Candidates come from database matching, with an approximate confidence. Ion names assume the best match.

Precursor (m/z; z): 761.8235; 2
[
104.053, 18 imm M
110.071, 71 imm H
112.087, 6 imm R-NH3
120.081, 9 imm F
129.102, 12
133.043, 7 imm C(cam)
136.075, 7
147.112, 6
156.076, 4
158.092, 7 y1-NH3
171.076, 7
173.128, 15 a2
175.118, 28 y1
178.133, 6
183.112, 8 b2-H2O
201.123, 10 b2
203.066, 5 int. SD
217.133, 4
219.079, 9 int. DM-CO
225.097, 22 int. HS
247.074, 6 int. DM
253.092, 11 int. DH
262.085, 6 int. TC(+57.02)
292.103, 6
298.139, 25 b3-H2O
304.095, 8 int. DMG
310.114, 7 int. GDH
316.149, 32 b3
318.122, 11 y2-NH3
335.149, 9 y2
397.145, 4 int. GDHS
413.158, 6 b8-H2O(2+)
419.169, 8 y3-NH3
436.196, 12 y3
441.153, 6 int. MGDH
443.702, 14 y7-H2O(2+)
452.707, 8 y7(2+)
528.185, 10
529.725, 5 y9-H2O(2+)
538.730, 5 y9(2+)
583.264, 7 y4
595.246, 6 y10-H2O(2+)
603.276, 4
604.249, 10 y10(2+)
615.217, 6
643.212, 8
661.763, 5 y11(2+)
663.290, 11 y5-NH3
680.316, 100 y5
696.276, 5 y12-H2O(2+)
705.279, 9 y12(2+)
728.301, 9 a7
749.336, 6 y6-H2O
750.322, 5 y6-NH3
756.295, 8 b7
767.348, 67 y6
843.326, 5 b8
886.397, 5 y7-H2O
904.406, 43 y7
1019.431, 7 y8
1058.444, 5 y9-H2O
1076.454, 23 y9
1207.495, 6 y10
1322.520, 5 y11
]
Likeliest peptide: LSDMGDHSPFTC(+57.02)R, secure, 99%
Precursor mass error: -1.1 ppm
Share of listed intensity explained: 90%
Backbone bonds with an ion: 12 of 12
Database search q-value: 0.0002
Precursor neutral mass: 1521.632 Da

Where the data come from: Species of origin: Rattus norvegicus. Sample details: method: nanoLC-MS/MS, data-dependent acquisition, label-free. The enzyme used for digestion was trypsin.